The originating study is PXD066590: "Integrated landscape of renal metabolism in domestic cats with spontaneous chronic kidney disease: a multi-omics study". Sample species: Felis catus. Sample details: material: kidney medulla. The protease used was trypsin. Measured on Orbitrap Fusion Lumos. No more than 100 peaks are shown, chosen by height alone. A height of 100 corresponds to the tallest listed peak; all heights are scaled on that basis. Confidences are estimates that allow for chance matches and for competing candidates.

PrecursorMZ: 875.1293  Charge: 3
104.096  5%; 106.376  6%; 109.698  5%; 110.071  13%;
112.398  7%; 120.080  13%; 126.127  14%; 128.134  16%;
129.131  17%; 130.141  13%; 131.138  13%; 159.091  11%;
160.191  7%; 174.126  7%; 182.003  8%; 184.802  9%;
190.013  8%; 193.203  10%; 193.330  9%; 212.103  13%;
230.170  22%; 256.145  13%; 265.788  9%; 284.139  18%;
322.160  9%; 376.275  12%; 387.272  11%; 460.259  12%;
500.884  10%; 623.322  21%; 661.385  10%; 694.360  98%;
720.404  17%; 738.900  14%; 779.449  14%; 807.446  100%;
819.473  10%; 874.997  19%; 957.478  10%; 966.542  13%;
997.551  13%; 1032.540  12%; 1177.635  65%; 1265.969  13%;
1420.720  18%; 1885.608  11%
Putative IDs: {"(+229.16)-TEYAIPWLNEPNFVFADVIR": "99%"}
Molecular formula: C122[13C]4H184N27[15N]O33
Matched intensity: 70%
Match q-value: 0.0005
Protein match: Semaphorin 4D (SEMA4D, A0ABI7WTC8)
Marked peaks: 120.080: imm(F) | 126.127: reporter ion | 128.134: reporter ion | 129.131: reporter ion | 130.141: reporter ion | 131.138: reporter ion | 159.091: imm(W) | 212.103: internal-PN | 230.170: intact tag | 256.145: internal-PW-CO | 284.139: internal-PW | 387.272: y3 | 460.259: b2 | 623.322: b3 | 694.360: b4 | 720.404: y6 | 779.449: a5 | 807.446: b5 | 819.473: y7 | 966.542: y8 | 1177.635: y10 | 1420.720: y12